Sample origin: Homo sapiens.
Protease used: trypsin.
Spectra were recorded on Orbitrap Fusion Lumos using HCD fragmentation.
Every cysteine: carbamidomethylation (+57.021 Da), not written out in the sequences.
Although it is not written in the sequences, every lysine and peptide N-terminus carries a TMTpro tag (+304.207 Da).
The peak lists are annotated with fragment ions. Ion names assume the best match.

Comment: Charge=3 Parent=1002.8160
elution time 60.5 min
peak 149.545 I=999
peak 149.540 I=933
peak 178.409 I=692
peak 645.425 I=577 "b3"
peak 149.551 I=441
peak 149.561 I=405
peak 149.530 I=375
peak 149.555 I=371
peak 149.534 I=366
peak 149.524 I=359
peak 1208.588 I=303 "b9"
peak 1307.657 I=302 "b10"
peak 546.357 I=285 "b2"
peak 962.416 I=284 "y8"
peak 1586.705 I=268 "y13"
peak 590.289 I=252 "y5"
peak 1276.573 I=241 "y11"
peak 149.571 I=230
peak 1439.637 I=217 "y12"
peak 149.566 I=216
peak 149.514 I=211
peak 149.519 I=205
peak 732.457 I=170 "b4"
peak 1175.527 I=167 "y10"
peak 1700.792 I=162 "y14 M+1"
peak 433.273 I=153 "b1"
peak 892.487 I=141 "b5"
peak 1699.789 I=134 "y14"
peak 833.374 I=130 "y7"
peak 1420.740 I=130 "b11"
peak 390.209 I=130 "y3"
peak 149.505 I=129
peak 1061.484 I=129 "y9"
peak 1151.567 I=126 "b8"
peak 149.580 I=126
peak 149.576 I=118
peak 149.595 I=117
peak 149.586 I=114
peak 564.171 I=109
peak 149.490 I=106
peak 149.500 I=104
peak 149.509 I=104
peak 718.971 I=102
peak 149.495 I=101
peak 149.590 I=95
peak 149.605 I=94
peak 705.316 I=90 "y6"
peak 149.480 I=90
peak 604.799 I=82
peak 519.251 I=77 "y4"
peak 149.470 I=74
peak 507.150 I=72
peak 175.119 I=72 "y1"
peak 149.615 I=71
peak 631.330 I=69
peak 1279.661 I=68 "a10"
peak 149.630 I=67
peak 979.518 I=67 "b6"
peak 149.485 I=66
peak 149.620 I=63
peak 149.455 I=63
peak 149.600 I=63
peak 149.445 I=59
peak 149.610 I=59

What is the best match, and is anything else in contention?
1. QIVSCSGDGVIFYTNVEQDAETNR: 0.99

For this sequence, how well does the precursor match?
Calculated m/z 1002.8193 implies an error of -3.3 ppm.

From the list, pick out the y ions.
y1, y3, y4, y5, y6, y7, y8, y9, y10, y11, y12, y13 and y14.